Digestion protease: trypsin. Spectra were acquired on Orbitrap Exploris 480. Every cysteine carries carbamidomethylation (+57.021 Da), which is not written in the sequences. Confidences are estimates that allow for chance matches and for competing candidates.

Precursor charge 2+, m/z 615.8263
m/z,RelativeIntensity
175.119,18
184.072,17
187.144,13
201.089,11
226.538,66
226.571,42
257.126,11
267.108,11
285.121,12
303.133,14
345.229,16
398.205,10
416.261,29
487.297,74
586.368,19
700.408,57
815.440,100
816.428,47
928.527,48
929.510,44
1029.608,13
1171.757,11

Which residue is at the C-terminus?
R = arginine.

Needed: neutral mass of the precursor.
The value is 1229.638 Da, the product of (m/z − 1.00728) and 2.

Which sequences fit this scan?
GSGTLDNVAAGIR (confidence 0.99)

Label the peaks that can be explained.
175.119 is y(1), 345.229 is y(3), 416.261 is y(4), 487.297 is y(5), 586.368 is y(6), 700.408 is y(7), 815.440 is y(8), 928.527 is y(9), 303.133 is b(4), 184.072 is b(3)-H2O, 285.121 is b(4)-H2O, 398.205 is b(5)-H2O

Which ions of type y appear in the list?
y1, y3, y4, y5, y6, y7, y8 and y9.

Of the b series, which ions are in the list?
b4.